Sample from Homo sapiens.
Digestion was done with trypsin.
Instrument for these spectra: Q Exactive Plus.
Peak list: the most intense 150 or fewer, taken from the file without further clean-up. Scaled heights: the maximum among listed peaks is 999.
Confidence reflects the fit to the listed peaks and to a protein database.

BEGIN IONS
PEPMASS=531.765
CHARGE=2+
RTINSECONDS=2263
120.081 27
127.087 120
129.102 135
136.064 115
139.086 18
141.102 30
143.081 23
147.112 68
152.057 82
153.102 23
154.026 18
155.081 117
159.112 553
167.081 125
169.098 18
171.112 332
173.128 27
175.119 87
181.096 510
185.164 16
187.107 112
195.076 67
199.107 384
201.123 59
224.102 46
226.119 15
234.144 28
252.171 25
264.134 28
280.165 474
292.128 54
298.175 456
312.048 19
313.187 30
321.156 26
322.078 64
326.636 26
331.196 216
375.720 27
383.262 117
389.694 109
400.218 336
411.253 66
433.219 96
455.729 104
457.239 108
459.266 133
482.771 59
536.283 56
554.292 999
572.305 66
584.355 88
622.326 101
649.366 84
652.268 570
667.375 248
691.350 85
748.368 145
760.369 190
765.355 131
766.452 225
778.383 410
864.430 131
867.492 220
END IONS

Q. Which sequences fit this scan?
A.
* PTVLPGS(ph)PSK (confidence 99%)

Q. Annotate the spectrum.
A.
127.09	internal PG-CO
129.10	y1-H2O
147.11	y1
155.08	internal PG
171.11	a2
173.13	internal TV-CO
181.10	b2-H2O
199.11	b2
201.12	internal TV
234.14	y2
280.17	b3-H2O
298.18	b3
313.19	y3-H2O
322.08	internal PGS(ph)
326.64	y6++
331.20	y3
400.22	y4-H3PO4
457.24	y5-H3PO4
482.77	prec-H3PO4++
554.29	y6-H3PO4
652.27	y6
667.38	y7-H3PO4
765.36	y7
766.45	y8-H3PO4
864.43	y8
867.49	y9-H3PO4

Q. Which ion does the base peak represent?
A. That peak, m/z 554.292, is y6-H3PO4: the last 6 residues (PGSPSK), charge 1+ after loss of phosphoric acid.

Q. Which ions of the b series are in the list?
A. b2 and b3.

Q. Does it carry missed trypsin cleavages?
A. Count: 0.

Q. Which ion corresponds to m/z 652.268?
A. m/z 652.268 is due to y6, that is, the last 6 residues (PGSPSK), charge 1+.